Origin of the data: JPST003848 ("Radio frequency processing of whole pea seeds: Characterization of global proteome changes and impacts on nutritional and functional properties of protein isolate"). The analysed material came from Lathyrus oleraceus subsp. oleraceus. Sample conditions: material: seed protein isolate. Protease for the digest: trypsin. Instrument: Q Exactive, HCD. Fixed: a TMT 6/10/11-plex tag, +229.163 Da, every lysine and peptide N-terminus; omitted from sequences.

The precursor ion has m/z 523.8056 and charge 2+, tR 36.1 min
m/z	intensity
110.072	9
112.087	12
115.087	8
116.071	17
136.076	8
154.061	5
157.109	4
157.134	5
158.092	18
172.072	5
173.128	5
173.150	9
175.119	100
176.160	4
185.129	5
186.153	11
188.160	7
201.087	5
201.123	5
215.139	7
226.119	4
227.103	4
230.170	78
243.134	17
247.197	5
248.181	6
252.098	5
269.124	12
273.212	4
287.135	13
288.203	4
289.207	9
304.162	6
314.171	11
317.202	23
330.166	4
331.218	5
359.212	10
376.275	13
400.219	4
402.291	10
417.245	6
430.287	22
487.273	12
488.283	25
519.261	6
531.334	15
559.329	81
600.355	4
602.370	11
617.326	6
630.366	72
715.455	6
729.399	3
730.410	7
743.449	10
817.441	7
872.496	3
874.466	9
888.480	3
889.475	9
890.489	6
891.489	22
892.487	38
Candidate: SLEAIER (99%)
Formula: C42[13C]4H80N11[15N]O15; Precursor mass error: -0.4 ppm; Share of listed intensity explained: 68%; Protein: Major facilitator superfamily (MFS) profile domain-containing protein (KIW84_012097, A0A9D5BGL9); Residues: 538-544; Observed mass: 1045.597 Da; Residues the ladder does not order: none
Ions assigned:
175.119 y1
304.162 y2
417.245 y3
488.283 y4
617.326 y5
730.410 y6
317.202 b1
430.287 b2
559.329 b3
630.366 b4
743.449 b5
872.496 b6
157.109 y1-H2O
158.092 y1-NH3
287.135 y2-NH3
400.219 y3-NH3
289.207 a1
402.291 a2
531.334 a3
602.370 a4
715.455 a5
157.134 internal-AI-CO
185.129 internal-AI
201.087 internal-EA
215.139 internal-LE-CO
243.134 internal-LE
314.171 internal-LEA
112.087 imm(R-NH3)
230.170 cleaved tag